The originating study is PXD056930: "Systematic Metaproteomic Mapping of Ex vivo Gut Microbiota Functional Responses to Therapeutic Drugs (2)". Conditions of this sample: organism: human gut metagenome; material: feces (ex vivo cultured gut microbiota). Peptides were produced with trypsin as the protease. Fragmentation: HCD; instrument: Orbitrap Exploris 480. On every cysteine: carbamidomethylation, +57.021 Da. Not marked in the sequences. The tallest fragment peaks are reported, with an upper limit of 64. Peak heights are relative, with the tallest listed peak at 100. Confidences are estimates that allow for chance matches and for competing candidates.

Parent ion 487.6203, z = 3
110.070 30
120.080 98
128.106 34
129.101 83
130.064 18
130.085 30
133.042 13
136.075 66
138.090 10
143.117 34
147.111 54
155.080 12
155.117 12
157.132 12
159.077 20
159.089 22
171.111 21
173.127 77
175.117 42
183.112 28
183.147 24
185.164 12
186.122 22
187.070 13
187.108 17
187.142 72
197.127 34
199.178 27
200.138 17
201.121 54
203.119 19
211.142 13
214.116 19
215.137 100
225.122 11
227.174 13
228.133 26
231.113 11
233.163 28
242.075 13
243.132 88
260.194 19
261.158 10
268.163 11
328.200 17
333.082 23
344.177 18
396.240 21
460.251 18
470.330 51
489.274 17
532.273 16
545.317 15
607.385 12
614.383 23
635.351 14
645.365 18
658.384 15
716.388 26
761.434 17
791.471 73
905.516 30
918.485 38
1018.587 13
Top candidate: VTLEINPSHPLLK
P(correct): 0.99
Mods: none; Molecular formula: C67H113N17O19; Theoretical neutral mass: 1459.8399 Da; Explained intensity: 37%; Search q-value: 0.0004; Residues the ladder does not order: V1-T2, L3-E4, P7-S8
Peak labels: 110.070: Imm-H, 129.101: y1-H2O, 130.085: y1-NH3, 147.111: y1, 173.127: a2, 183.112: b2-H2O, 187.142: y3++, 201.121: b2, 260.194: y2, 344.177: internal TLE, 396.240: y7++, 470.330: y4, 607.385: y5, 645.365: internal PSHPLL, 791.471: y7, 905.516: y8, 1018.587: y9